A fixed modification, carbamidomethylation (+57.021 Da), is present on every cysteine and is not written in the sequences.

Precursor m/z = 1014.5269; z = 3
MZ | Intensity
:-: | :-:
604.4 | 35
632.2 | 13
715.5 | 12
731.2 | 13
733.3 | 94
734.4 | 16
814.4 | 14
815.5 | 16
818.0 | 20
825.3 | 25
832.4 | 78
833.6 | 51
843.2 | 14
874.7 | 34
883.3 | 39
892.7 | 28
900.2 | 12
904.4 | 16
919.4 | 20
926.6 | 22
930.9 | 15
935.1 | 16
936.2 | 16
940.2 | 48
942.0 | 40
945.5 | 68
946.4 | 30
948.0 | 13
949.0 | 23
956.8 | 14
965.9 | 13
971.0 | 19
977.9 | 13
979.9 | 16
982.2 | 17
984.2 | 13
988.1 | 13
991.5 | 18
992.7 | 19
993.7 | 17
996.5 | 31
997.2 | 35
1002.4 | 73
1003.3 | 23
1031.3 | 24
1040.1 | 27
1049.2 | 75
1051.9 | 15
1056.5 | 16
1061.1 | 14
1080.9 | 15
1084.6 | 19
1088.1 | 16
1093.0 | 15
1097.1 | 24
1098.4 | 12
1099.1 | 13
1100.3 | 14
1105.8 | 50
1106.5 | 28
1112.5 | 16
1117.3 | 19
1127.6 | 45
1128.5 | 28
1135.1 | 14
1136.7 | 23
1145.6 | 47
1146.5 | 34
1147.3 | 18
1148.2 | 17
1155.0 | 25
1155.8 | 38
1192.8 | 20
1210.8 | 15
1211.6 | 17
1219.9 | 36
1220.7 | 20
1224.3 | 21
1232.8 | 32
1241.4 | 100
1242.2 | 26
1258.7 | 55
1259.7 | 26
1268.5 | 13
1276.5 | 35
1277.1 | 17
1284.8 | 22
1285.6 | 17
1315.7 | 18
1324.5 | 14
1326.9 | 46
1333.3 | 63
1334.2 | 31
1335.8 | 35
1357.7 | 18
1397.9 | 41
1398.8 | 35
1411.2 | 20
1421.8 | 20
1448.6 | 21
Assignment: ISTATSPITCVSHTDLVIEAIVENLETK
Match confidence: firm
Lower-ranked matches: none
Modified residues: only the fixed ones; Molecular formula: C131H221N33O47S; Calculated mass: 3040.5638 Da; Precursor error: -1.6 ppm; Intensity explained: 37%; Observed mass: 3040.559 Da; Order not shown by the fragments: I1-T5, I8-L16, E19-A20, N24-L25, T27-K28
Assignments: y5 at 604.4 | y6 at 733.3 | y6 isotope at 734.4 | y7 at 832.4 | y7 isotope at 833.6 | b17(2+) at 892.7 | y8 at 945.5 | y8 isotope at 946.4 | b18(2+) at 949.0 | b20(2+) at 1049.2 | b21(2+) at 1105.8 | y10 at 1145.6 | y10 isotope at 1146.5 | y21(2+) at 1192.8 | b23(2+) at 1219.9 | y22(2+) at 1241.4 | y11 at 1258.7 | y11 isotope at 1259.7 | y23(2+) at 1284.8 | b25(2+) at 1333.3 | y12 at 1357.7 | b26(2+) at 1397.9

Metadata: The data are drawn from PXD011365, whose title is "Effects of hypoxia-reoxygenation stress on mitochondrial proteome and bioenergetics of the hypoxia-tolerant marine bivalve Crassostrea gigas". The material is from Magallana gigas. Enzymatic digestion was performed using trypsin. The fragment scans are low resolution (about ±0.5 m/z).